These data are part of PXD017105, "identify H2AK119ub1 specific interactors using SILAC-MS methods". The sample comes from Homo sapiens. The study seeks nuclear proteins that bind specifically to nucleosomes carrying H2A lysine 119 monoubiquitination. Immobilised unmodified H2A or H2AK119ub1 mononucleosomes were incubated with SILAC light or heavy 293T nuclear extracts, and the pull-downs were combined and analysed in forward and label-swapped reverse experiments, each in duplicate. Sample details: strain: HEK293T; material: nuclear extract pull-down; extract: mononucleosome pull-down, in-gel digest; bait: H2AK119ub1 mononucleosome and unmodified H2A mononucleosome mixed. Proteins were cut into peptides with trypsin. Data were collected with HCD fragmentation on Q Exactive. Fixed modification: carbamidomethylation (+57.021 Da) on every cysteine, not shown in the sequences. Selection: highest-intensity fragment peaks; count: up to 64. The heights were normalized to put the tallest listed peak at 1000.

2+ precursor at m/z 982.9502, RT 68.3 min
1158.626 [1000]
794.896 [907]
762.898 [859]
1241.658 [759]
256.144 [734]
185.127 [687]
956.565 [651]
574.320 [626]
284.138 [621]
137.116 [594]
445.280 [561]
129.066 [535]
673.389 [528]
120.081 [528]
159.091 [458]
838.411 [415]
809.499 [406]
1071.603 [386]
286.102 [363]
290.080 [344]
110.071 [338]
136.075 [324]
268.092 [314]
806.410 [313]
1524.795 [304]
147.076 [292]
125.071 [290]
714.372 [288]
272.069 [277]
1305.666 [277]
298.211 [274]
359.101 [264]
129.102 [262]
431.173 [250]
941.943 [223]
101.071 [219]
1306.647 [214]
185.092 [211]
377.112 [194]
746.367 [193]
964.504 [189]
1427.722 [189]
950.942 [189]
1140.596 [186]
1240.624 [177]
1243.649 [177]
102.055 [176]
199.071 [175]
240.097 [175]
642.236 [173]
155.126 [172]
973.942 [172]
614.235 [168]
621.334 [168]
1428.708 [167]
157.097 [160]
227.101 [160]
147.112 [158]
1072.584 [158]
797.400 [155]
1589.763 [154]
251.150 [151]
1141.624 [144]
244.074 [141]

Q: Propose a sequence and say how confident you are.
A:
#1 ECSPWM[+15.9949]SDFK[+8.0142]VEFLR[+10.0083] (prob. 0.99)

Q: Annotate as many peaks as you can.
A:
ion	m/z
a1	102.06
F immonium	120.08
internal-SP-CO	157.10
W immonium	159.09
internal-SP	185.09
y1	185.13
internal-PW-CO	256.14
b2-H2O	272.07
internal-PW	284.14
b2	290.08
y2	298.21
b3-H2O	359.10
b3	377.11
internal-PWM[+15.9949]	431.17
y3	445.28
y4	574.32
b5-H2O	642.24
y5	673.39
y11-CH4SO^2	714.37
y11^2	746.37
y12-CH4SO^2	762.90
y12^2	794.90
y6	809.50
y13^2	838.41
y7	956.57
parent-H2O^2	973.94
y9	1158.63
y10-CH4SO	1241.66
y10	1305.67
y12-CH4SO	1524.80

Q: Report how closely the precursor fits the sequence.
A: The calculated m/z equals 982.9536; accordingly, the error equals -3.5 ppm.

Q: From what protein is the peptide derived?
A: DNA-dependent protein kinase catalytic subunit (PRKDC, P78527), residues 3682 to 3696.

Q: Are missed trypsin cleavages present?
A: It has none.

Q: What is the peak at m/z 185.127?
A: m/z 185.127 is assigned as y1, that is, the last residue (R), charge 1+.